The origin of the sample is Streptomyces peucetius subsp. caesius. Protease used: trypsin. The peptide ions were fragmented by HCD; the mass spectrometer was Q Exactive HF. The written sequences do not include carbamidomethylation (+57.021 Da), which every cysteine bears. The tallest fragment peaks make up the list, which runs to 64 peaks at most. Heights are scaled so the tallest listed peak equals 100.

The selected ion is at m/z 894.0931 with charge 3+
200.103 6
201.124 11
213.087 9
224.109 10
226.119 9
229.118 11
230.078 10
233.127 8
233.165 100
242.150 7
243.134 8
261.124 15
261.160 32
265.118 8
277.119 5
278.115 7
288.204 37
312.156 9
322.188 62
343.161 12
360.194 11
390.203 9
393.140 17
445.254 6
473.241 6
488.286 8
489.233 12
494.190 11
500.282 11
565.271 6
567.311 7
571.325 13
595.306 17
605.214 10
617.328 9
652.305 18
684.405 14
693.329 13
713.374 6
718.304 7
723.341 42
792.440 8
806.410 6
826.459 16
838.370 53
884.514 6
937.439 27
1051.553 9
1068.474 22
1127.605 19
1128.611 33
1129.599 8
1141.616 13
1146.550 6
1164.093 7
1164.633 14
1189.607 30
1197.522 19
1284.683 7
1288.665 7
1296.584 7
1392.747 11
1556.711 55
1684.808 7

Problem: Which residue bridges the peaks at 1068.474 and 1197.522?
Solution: A difference of 129.048 is observed; it matches glutamate (E), residue mass 129.043.

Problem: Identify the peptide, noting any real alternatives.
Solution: FIETYNDIKPYVEMVDASQDFR [99%]

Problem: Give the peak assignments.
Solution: 233.165 -> a2 | 322.188 -> y2 | 1556.711 -> y13 | 838.370 -> y7 | 723.341 -> y6 | 261.160 -> b2 | 937.439 -> y8 | 1068.474 -> y9 | 1197.522 -> y10 | 652.305 -> y5 | 393.140 -> YND internal | 261.124 -> PY internal | 343.161 -> NDI internal | 489.233 -> PYVE internal | 360.194 -> PYV internal | 494.190 -> TYND internal | 201.124 -> DI-CO internal | 229.118 -> DI internal | 230.078 -> ND internal | 390.203 -> b3 | 265.118 -> TY internal | 233.127 -> PY-CO internal | 243.134 -> IE internal | 488.286 -> KPYV internal | 1296.584 -> y11 | 278.115 -> YN internal | 1684.808 -> y14 | 473.241 -> b4-H2O | 565.271 -> y4